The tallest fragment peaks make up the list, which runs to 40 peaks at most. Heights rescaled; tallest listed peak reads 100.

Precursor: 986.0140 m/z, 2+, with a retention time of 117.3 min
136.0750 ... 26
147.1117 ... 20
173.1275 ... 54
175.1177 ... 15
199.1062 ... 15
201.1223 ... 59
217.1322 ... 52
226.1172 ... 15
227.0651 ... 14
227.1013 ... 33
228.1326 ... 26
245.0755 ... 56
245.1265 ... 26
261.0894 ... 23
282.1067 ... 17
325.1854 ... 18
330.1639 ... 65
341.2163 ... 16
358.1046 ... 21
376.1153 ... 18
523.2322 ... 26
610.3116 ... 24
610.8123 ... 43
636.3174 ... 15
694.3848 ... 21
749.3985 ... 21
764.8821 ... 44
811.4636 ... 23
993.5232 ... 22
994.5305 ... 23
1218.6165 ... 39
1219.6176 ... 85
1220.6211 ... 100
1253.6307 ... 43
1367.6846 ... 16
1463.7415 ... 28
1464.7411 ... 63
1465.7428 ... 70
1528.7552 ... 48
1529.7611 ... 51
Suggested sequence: TVELPGGLLEDHFDTTVK (low)
Observed mass: 1970.013 Da
Labelled peaks: 147.1117 [y1] | 173.1275 [a2] | 201.1223 [b2] | 228.1326 [int. GGL] | 325.1854 [int. LPGG] | 330.1639 [b3] | 341.2163 [int. GGLL] | 764.8821 [y14^2] | 1528.7552 [y14] | 1529.7611 [y14 13C]

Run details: Organism(s): Sparus aurata. Sample conditions: material: skin mucus; treatment: hypoxia. Cleavage enzyme: trypsin. Instrument: Q Exactive.